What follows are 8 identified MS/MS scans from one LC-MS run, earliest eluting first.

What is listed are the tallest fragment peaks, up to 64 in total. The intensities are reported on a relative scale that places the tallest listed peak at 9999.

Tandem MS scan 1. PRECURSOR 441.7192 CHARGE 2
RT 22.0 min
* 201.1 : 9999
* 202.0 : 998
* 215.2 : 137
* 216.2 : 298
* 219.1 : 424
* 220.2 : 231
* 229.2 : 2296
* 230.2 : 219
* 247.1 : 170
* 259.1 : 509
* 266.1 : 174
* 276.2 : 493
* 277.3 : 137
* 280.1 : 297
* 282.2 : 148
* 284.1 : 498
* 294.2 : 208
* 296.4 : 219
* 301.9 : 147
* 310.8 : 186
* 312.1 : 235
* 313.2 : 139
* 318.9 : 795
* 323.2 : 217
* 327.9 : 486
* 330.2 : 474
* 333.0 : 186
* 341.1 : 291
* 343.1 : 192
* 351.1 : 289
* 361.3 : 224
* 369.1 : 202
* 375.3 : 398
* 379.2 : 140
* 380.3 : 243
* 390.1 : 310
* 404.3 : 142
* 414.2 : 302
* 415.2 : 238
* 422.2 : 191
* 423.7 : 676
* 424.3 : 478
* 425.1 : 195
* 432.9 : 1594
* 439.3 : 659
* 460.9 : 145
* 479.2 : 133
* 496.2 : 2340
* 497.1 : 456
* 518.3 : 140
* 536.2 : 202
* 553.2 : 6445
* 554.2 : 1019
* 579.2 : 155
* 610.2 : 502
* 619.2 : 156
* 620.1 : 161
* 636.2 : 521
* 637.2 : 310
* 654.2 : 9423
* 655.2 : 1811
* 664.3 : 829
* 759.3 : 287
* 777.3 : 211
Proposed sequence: DLTGGYTR, 0.98
Annotation: 201.1 (a2) | 229.2 (b2) | 259.1 (y2-NH3) | 276.2 (y2) | 312.1 (b3-H2O) | 330.2 (b3) | 369.1 (b4-H2O) | 432.9 (parent-H2O 2+) | 439.3 (y3) | 496.2 (y4) | 497.1 (y4 isotope) | 553.2 (y5) | 554.2 (y5 isotope) | 654.2 (y6) | 655.2 (y6 isotope)

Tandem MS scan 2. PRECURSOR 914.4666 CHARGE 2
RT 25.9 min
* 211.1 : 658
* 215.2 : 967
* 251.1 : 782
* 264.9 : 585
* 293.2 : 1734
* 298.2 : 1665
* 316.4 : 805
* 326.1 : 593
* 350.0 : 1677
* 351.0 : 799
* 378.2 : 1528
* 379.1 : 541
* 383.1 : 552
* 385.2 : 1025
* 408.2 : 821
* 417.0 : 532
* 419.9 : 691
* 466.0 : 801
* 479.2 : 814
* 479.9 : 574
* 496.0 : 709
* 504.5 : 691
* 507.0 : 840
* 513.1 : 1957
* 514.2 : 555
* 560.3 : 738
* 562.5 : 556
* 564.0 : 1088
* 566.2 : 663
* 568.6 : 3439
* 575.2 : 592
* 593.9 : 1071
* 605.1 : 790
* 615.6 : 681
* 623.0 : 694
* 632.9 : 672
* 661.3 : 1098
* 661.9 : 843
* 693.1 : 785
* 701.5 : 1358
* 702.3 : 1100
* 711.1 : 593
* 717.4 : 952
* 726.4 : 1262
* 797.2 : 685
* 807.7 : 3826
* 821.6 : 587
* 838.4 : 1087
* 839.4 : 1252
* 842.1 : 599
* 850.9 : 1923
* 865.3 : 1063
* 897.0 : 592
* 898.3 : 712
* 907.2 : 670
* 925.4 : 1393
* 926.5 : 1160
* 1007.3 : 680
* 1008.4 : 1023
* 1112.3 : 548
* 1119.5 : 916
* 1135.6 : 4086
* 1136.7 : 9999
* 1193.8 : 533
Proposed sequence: VDYEGEPLSHSTPIRK, 0.99
Annotation: 215.2 (b2) | 350.0 (a3) | 378.2 (b3) | 379.1 (b3 isotope) | 479.2 (a4) | 507.0 (b4) | 513.1 (y4) | 514.2 (y4 isotope) | 564.0 (b5) | 568.6 (y10 2+) | 632.9 (y11 2+) | 661.3 (y12 2+) | 693.1 (b6) | 701.5 (y6) | 807.7 (y14 2+) | 838.4 (y7) | 865.3 (y15 2+) | 925.4 (y8) | 1135.6 (y10)

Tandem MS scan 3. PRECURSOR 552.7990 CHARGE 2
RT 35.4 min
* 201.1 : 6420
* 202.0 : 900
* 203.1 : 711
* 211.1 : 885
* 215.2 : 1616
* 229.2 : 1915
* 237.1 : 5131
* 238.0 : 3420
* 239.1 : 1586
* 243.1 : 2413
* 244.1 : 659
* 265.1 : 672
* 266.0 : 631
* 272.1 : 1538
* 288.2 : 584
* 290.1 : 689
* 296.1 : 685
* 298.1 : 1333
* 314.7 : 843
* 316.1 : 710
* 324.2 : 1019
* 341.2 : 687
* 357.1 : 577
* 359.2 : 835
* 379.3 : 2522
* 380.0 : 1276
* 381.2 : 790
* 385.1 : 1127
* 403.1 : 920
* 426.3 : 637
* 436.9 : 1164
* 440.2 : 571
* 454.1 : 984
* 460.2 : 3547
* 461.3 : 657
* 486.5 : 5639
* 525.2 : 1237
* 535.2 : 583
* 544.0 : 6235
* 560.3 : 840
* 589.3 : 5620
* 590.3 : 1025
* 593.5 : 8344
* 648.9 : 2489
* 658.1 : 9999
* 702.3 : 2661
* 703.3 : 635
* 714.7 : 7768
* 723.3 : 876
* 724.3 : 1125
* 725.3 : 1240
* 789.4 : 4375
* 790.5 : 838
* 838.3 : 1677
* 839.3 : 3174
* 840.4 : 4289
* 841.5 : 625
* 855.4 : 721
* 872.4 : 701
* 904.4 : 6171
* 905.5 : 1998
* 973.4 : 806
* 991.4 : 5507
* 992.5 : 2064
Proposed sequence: LSDSLETALR, 0.99
Annotation: 201.1 (b2) | 298.1 (b3-H2O) | 316.1 (b3) | 341.2 (y3-H2O) | 359.2 (y3) | 385.1 (b4-H2O) | 403.1 (b4) | 460.2 (y4) | 461.3 (y4 isotope) | 544.0 (parent-H2O 2+) | 589.3 (y5) | 590.3 (y5 isotope) | 702.3 (y6) | 703.3 (y6 isotope) | 789.4 (y7) | 790.5 (y7 isotope) | 904.4 (y8) | 905.5 (y8 isotope) | 991.4 (y9) | 992.5 (y9 isotope)

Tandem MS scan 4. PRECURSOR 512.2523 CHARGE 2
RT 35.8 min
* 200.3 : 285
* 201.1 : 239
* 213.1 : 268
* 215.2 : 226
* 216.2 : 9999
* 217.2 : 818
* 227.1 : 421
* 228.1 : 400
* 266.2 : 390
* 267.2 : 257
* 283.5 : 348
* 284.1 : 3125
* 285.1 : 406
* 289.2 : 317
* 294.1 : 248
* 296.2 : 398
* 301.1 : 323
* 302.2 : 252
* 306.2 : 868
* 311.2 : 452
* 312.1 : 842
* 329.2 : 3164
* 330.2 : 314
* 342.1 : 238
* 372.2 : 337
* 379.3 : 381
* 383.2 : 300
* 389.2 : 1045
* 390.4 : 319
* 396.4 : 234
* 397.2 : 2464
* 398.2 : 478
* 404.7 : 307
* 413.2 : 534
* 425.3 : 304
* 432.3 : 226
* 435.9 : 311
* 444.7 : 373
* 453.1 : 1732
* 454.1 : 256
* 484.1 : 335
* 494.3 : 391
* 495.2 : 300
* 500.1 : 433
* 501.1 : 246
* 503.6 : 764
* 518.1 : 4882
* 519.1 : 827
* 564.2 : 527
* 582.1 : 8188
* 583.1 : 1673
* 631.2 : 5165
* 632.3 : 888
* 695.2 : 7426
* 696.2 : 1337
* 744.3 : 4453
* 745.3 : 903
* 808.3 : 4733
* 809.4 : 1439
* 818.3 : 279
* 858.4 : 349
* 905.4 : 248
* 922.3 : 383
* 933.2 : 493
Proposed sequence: TNLLEM[Oxidation]MR, 0.95
Annotation: 216.2 (b2) | 301.1 (a3) | 306.2 (y2) | 311.2 (b3-H2O) | 312.1 (b3-NH3) | 329.2 (b3) | 425.3 (b4-NH3) | 453.1 (y3) | 454.1 (y3 isotope) | 564.2 (y4-H2O) | 582.1 (y4) | 583.1 (y4 isotope) | 695.2 (y5) | 696.2 (y5 isotope) | 808.3 (y6) | 809.4 (y6 isotope) | 905.4 (y7-NH3) | 922.3 (y7)

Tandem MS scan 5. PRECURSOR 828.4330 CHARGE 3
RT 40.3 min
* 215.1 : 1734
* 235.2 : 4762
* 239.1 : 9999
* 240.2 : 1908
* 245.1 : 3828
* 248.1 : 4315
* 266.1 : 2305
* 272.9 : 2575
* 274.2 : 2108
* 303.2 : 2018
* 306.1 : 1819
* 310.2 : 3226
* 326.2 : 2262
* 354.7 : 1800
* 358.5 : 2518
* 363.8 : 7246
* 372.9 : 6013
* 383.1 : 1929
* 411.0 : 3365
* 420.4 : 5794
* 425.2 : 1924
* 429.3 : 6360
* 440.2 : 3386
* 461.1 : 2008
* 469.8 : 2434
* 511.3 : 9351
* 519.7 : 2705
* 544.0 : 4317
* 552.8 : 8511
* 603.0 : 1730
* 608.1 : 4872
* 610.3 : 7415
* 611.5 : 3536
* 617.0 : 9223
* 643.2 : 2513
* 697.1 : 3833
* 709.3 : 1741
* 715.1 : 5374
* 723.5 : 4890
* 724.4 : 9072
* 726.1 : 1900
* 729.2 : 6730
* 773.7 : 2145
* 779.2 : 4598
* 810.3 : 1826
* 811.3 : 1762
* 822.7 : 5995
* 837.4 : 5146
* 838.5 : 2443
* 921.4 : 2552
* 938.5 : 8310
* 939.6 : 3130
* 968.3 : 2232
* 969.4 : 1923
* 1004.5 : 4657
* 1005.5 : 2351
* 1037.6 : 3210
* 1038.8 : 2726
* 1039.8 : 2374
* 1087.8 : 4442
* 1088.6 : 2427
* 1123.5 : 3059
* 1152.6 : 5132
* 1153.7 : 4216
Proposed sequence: HTAPHVTLMDEVDVTNLVAHRK, 0.99
Annotation: 239.1 (b2) | 303.2 (y2) | 310.2 (b3) | 372.9 (b7 2+) | 429.3 (b8 2+) | 440.2 (y3) | 461.1 (y12 3+) | 469.8 (y8 2+) | 511.3 (y4) | 610.3 (y5) | 611.5 (y5 isotope) | 617.0 (b11 2+) | 643.2 (b6) | 723.5 (y6) | 773.7 (b14 2+ or b21-H2O 3+) | 822.7 (parent-H2O 3+) | 837.4 (y7) | 838.5 (y7 isotope) | 921.4 (y16 2+ or y8-NH3) | 938.5 (y8) | 939.6 (y8 isotope) | 1037.6 (y9) | 1087.8 (y19 2+) | 1123.5 (y20 2+) | 1152.6 (y10) | 1153.7 (y10 isotope)

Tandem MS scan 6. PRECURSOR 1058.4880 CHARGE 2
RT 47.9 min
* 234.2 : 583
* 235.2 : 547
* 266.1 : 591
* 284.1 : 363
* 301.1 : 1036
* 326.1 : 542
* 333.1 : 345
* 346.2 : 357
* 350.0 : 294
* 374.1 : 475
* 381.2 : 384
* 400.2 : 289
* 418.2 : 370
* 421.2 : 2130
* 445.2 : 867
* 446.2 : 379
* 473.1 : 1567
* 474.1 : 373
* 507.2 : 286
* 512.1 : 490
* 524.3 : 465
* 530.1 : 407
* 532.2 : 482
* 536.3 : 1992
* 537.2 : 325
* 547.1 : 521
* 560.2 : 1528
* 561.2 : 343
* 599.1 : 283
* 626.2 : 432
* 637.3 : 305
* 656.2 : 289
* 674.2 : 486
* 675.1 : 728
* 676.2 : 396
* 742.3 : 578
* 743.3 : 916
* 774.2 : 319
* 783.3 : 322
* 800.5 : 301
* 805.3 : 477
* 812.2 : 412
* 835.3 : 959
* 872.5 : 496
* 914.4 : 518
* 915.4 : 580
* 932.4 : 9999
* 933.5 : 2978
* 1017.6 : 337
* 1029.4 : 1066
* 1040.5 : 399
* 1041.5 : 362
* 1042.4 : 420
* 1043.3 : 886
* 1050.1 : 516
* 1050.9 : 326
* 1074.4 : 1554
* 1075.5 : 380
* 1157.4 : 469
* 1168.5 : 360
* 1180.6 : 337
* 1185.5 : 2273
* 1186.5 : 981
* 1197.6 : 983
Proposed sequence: [Gln->pyro-Glu]-QVDFSDVYYTANHM[Oxidation]IVSK, 0.90
Annotation: 234.2 (y2) | 326.1 (b3) | 333.1 (y3) | 445.2 (a4) | 473.1 (b4) | 474.1 (b4 isotope) | 532.2 (a5) | 560.2 (b5) | 561.2 (b5 isotope) | 915.4 (y8)

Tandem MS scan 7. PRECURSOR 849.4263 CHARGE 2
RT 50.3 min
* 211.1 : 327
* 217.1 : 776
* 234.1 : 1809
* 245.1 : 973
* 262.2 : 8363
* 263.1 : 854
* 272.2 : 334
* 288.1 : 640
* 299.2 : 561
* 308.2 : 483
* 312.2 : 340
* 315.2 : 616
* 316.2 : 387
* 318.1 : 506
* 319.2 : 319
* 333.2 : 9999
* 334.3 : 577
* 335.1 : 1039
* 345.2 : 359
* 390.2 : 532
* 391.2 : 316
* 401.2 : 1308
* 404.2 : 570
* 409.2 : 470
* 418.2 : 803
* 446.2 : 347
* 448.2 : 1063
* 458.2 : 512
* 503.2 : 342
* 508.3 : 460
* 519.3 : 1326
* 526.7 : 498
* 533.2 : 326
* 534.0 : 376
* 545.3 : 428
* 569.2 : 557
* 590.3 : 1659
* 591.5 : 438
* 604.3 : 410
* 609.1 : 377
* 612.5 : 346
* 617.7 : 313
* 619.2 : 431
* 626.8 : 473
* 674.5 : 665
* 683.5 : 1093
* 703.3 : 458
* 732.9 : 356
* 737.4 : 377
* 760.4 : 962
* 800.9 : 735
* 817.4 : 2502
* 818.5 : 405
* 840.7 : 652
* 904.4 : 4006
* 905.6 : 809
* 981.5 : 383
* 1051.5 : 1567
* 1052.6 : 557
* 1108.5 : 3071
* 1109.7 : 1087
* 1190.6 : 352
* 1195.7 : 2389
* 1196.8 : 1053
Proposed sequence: FNAIGSGFSGGLAALC[Carbamidomethyl]R, 0.99
Annotation: 234.1 (a2) | 245.1 (b2-NH3) | 262.2 (b2) | 315.2 (b3-H2O) | 318.1 (y2-NH3) | 333.2 (b3) | 335.1 (y2) | 409.2 (y8 2+) | 418.2 (a4) | 446.2 (b4) | 448.2 (y3) | 503.2 (b5) | 519.3 (y4) | 590.3 (y5 or b6) | 619.2 (a7) | 626.8 (y13 2+) | 683.5 (y14 2+) | 703.3 (y6) | 760.4 (y7) | 817.4 (y8) | 818.5 (y8 isotope) | 904.4 (y9) | 905.6 (y9 isotope) | 1051.5 (y10) | 1052.6 (y10 isotope) | 1108.5 (y11) | 1109.7 (y11 isotope) | 1195.7 (y12) | 1196.8 (y12 isotope)

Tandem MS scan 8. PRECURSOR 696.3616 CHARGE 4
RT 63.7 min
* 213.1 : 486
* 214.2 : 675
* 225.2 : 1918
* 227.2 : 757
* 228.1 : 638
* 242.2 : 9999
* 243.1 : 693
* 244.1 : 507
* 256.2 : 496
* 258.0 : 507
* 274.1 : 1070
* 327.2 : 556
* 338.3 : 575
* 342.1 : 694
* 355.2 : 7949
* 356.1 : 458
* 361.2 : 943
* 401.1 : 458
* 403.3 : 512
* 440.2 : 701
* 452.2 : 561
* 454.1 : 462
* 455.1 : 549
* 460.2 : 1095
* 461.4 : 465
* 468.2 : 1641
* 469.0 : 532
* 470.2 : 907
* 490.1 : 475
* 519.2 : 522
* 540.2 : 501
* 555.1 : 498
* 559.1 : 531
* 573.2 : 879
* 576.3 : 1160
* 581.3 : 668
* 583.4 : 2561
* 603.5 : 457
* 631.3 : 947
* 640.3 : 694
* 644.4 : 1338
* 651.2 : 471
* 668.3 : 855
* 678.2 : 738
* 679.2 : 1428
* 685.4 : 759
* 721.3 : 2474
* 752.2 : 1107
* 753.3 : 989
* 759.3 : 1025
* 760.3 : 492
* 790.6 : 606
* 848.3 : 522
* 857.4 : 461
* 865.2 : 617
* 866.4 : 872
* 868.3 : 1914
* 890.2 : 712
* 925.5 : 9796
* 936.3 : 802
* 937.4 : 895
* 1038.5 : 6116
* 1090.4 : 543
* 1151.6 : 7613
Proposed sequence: LPDETEYLELTTKEDVFDAIVTLK, 0.90
Annotation: 242.2 (y2-H2O) | 361.2 (y3) | 455.1 (b4) | 460.2 (y4) | 573.2 (y5) | 644.4 (y6) | 759.3 (y7) | 760.3 (y7 isotope) | 790.6 (y14 2+) | 848.3 (b7) | 1090.4 (b9)

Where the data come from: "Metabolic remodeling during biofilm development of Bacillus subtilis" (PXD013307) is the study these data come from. Taxonomy: Bacillus subtilis subsp. subtilis NCIB 3610 = ATCC 6051 = DSM 10. Recorded for this sample: strain: NCIB 3610; material: pellicle biofilm cells; time: 28 h. The peptides come from proteins digested with trypsin. The experiment used HCD for fragmentation. Low-resolution MS/MS; allow 0.5 m/z on fragment masses.